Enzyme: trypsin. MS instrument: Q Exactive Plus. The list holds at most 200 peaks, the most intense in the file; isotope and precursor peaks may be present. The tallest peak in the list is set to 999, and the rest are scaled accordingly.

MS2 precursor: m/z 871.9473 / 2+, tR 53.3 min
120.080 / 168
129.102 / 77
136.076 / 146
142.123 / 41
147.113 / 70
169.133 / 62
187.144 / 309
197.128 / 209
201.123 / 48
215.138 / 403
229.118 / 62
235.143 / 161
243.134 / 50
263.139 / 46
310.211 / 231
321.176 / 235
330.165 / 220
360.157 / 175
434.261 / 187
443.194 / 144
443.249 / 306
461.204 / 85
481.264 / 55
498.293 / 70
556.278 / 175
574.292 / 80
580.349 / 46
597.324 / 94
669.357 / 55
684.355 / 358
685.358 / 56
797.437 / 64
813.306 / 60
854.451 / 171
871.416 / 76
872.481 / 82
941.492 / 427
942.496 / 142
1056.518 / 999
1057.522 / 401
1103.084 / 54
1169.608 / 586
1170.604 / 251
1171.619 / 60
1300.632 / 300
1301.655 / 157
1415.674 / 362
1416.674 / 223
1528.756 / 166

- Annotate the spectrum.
  y1-H2O = 129.102; imm Y = 136.076; y1 = 147.113; a2 = 187.144; b2-H2O = 197.128; int(IS) = 201.123; b2 = 215.138; int(LD) = 229.118; b3-H2O = 310.211; y3 = 321.176; int(TLD) = 330.165; int(LDM) = 360.157; y4 = 434.261; b4 = 443.249; int(TLDM) = 461.204; b5-H2O = 556.278; b5 = 574.292; y5 = 597.324; b6-H2O = 669.357; y6 = 684.355; y6 13C = 685.358; y7 = 797.437; y8 = 854.451; y9 = 941.492; y9 13C = 942.496; y10 = 1056.518; y10 13C = 1057.522; y11 = 1169.608; y11 13C = 1170.604; y12 = 1300.632; y13 = 1415.674; y13 13C = 1416.674; y14 = 1528.756

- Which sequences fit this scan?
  {"LTLDMIDSGISYLSSK": 0.99}

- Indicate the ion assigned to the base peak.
  m/z 1056.518 represents y10, namely the last 10 residues (DSGISYLSSK), charge 1+.

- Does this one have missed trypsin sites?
  No site was missed.

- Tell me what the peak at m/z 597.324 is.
  Ion y5 is the peak at m/z 597.324: the last 5 residues (YLSSK), charge 1+.